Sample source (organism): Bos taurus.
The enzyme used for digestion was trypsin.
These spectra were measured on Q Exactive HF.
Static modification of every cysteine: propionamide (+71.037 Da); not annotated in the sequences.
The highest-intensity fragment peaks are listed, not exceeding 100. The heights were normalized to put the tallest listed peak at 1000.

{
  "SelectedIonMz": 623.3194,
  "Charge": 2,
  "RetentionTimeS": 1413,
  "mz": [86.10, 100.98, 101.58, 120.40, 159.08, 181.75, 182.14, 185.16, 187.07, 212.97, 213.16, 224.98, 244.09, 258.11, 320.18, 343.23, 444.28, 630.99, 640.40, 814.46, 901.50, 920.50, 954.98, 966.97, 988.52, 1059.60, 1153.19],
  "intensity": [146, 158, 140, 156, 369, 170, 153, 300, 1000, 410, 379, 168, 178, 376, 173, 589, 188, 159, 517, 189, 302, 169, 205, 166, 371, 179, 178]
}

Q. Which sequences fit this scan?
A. GEASSSSPVTPVK [near certain, 99%]

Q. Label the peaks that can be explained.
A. {"159.08": "a(2)", "187.07": "b(2)", "258.11": "b(3)", "343.23": "y(3)", "444.28": "y(4)", "640.40": "y(6)", "814.46": "y(8)", "901.50": "y(9)", "988.52": "y(10)"}

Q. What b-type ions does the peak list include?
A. b2 and b3.